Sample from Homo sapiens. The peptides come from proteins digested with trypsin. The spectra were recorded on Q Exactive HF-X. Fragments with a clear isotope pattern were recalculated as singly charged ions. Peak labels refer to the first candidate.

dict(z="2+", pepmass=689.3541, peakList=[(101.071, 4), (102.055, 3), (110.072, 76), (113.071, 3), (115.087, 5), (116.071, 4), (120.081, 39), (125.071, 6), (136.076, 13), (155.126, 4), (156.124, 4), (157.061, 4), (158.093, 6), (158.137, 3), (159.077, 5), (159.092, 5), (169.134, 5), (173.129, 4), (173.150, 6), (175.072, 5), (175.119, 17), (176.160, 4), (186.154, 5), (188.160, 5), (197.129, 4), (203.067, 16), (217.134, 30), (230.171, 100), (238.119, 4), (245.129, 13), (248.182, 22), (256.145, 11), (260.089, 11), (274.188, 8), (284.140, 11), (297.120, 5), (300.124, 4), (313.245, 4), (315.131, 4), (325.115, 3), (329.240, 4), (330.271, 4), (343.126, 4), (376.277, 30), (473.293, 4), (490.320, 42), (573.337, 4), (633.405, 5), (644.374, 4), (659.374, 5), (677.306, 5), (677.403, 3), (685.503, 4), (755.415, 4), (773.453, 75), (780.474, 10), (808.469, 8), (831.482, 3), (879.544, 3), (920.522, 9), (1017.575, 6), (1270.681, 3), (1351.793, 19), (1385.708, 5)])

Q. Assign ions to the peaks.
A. y1 +K(+229.16) at 376.277; y2 +N at 490.320; y4 +PW at 773.453; y5 +F at 920.522; y6 +P at 1017.575; b2 +SD at 203.067; b3 +G at 260.089; y2-NH3 at 473.293; y3-NH3 at 659.374; b4-H2O at 343.126; a2 at 175.072; immonium F at 120.081; immonium W at 159.092; tag ion at 230.171

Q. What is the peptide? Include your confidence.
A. SDGTPFPWNK(+229.16)
Confidence: 99%
Alternative assignments: nothing close

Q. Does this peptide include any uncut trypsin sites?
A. The peptide contains none.